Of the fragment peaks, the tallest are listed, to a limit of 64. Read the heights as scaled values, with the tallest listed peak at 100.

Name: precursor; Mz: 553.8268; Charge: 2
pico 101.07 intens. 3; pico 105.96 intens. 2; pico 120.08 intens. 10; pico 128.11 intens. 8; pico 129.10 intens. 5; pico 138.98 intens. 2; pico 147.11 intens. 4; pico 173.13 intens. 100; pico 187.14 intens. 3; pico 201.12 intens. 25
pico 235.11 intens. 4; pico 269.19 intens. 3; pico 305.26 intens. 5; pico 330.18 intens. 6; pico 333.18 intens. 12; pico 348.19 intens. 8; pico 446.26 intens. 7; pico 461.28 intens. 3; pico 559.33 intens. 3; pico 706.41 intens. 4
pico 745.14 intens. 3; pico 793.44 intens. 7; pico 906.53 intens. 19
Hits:
- SILSFLLGEK: 0.99
PTMs: none; Precursor error: +0.7 ppm; Matched intensity: 86%; Bonds covered: 6 of 9; Protein: Cell division topological specificity factor (minE, Q0KFI5); Residues: 2-11; Species: Cupriavidus necator; Stretches of unproven order: S1-I2, F5-L6, G8-E9
Ion assignments: 120.08 Imm-F; 129.10 y_1-H2O; 147.11 y_1; 173.13 a_2; 201.12 b_2; 235.11 int. SF; 330.18 int. LSF-H2O; 333.18 y_3; 348.19 int. LSF; 446.26 y_4; 706.41 y_6; 793.44 y_7; 906.53 y_8

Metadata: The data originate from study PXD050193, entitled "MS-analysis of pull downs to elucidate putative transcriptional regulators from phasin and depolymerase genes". The biological source of the sample is Cupriavidus necator H16. Recorded for this sample: strain: Re2058/pCB113 (derived from H16); material: promoter pull-down eluate from crude protein extract; medium: mineral salts medium with canola oil and urea; treatment: promoter DNA pull-down. Protease used: trypsin. The peptides were measured on Q Exactive HF. The peak lists were processed by MaxQuant, which moves fragments of known charge to their 1+ m/z.